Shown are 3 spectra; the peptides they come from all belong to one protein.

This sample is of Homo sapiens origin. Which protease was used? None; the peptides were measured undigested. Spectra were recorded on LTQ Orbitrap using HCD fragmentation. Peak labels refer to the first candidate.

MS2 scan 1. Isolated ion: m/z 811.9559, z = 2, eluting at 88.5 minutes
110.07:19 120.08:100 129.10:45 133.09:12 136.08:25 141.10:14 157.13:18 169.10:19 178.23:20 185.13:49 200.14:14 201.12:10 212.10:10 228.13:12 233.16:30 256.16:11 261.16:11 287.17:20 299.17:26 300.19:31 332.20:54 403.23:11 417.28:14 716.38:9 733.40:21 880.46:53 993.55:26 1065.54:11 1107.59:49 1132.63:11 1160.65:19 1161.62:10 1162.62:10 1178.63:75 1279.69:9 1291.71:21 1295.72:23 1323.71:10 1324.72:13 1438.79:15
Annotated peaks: 300.19 y3, 733.40 y6, 880.46 y7, 993.55 y8, 1107.59 y9, 1178.63 y10, 1291.71 y11, 1438.79 y12, 185.13 b2, 332.20 b3, 1160.65 b10, 1323.71 b11, 157.13 a2, 1295.72 a11, 141.10 int(PA-CO), 169.10 int(PA), 200.14 int(NL-CO), 228.13 int(NL), 233.16 int(FI-CO), 261.16 int(FI), 299.17 int(IAN), 403.23 int(AFIA), 120.08 Imm-F, 136.08 Imm-Y, 1324.72 b11 isotope
Possible identities:
- LAFIANLFNRYPAL 0.99

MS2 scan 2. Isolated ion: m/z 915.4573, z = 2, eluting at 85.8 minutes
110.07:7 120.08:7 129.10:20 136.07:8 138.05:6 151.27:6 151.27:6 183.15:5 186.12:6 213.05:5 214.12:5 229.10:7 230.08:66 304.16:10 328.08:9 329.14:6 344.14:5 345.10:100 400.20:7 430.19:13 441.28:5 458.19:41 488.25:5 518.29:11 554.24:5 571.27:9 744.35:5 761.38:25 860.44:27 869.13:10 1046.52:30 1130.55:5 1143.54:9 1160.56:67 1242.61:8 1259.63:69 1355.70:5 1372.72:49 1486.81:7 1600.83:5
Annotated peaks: 304.16 y2, 518.29 y4, 761.38 y6, 860.44 y7, 1046.52 y8, 1160.56 y9, 1259.63 y10, 1372.72 y11, 1600.83 y13, 230.08 b2, 345.10 b3, 458.19 b4, 571.27 b5, 744.35 y6-NH3, 1143.54 y9-NH3, 1242.61 y10-NH3, 213.05 b2-NH3, 328.08 b3-NH3, 554.24 b5-NH3, 430.19 a4, 186.12 int(VN-CO), 214.12 int(VN), 344.14 int(DDI), 400.20 int(VNW)
Possible identities:
- NDDIIVNWVNETLRE 0.99

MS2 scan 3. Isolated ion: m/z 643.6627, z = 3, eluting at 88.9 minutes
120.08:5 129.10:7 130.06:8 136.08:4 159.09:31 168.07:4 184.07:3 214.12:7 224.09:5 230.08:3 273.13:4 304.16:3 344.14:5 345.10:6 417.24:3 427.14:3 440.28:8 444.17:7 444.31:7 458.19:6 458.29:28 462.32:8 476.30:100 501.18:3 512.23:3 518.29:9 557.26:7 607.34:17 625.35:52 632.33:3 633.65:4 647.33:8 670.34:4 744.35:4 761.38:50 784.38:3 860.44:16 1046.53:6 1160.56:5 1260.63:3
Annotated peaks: 304.16 y2, 417.24 y3, 518.29 y4, 647.33 y5, 761.38 y6, 860.44 y7, 1046.53 y8, 1160.56 y9, 214.12 b2, 444.17 b4, 557.26 b5, 670.34 b6, 744.35 y6-NH3, 427.14 b4-NH3, 344.14 int(DDI), 345.10 int(NDD), 458.19 int(NDDI), 159.09 Imm-W
Possible identities:
- VNDDIIVNWVNETLRE 0.99

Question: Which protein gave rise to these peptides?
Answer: Plastin-2 (LCP1, P13796).

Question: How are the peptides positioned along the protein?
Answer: LAFIANLFNRYPAL (364-377), VNDDIIVNWVNETLRE (516-531), NDDIIVNWVNETLRE (517-531).

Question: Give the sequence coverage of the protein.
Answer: Sequence coverage: 30/627 residues, 5%.